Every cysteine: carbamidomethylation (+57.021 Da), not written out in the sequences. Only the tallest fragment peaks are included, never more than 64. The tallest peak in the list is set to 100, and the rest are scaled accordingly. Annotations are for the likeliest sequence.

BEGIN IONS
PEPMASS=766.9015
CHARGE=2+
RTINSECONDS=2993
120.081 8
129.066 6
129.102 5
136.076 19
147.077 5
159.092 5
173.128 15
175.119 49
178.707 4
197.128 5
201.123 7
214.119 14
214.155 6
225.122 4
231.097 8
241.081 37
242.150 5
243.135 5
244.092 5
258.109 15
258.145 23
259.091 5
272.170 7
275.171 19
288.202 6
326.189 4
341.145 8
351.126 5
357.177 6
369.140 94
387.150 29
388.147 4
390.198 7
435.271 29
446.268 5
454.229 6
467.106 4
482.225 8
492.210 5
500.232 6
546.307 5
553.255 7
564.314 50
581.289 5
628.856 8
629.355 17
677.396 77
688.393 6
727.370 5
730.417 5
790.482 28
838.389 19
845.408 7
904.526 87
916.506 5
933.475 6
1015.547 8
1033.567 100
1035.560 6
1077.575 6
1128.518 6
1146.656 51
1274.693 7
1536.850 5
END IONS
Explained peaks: 175.119 -> y1 +R; 288.202 -> y2 +I; 435.271 -> y3 +F; 564.314 -> y4 +E; 677.396 -> y5 +I; 790.482 -> y6 +L; 904.526 -> y7 +N; 1033.567 -> y8 +E; 1146.656 -> y9 +L; 1274.693 -> y10 +Q; 259.091 -> b2 +EE; 387.150 -> b3 +Q; 500.232 -> b4 +L; 546.307 -> y4-18; 1015.547 -> y8-18; 628.856 -> y10-18(2+); 629.355 -> y10-17(2+); 241.081 -> b2-18; 369.140 -> b3-18; 482.225 -> b4-18; 838.389 -> b7-18; 231.097 -> a2; 214.155 -> internal QL-28; 225.122 -> internal LE-18; 242.150 -> internal QL; 243.135 -> internal LE; 244.092 -> internal EN; 258.109 -> internal EQ; 357.177 -> internal LEN; 120.081 -> F immonium
Peptide matches: {"EEQLENLIEFIR": "99%"}
Modified residues: none
Elemental formula: C68H109N17O23
Calculated monoisotopic mass: 1531.7882 Da
Cleavages seen: 10 of 11
Order taken from the database: none

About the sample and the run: Taxon: Homo sapiens. The peptide ions were fragmented by HCD.